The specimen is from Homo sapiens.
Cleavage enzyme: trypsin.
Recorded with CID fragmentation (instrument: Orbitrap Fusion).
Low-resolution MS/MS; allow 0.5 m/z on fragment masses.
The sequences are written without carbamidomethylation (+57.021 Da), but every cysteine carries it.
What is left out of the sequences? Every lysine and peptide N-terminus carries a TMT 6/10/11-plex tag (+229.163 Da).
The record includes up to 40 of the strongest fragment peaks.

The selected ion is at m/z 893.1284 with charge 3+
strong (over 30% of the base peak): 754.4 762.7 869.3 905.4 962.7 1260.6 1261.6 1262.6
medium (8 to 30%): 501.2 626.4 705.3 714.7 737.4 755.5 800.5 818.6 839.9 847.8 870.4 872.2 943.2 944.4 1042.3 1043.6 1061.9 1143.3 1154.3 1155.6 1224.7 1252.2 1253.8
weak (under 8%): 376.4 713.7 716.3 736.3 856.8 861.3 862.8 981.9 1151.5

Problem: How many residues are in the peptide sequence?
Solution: Its length is 18 residues.

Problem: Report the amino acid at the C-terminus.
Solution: Lysine (K)

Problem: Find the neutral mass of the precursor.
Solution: 2676.363 Da. Working: subtract the proton mass 1.00728 from the m/z, then multiply by 3.

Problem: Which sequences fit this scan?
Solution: YYCLNVPLRDGIDDQSYK
Probability: 0.99

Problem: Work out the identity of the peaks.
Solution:
626.4: y3 or y9-H2O(2+)
713.7: y10(2+)
716.3: b3
736.3: y4-H2O
754.4: y4
755.5: y4+i
762.7: b10(2+) or y17(3+)
818.6: y12(2+)
847.8: b12(2+)
869.3: y5
870.4: y5+i
905.4: b13(2+)
943.2: b5
962.7: b14(2+)
981.9: y15(2+)
1042.3: b6
1061.9: y16(2+)
1151.5: b17(2+)
1154.3: y8

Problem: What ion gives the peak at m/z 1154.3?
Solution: The peak at m/z 1154.3 belongs to y8, i.e. the last 8 residues (GIDDQSYK), charge 1+.

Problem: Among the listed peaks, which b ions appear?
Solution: b3, b5, b6, b12, b13, b14 and b17.

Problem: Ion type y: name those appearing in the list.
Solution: y4, y5, y8, y10, y12, y15 and y16.

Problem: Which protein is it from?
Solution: Histone deacetylase 3 (HDAC3, O15379), residues 216 to 233.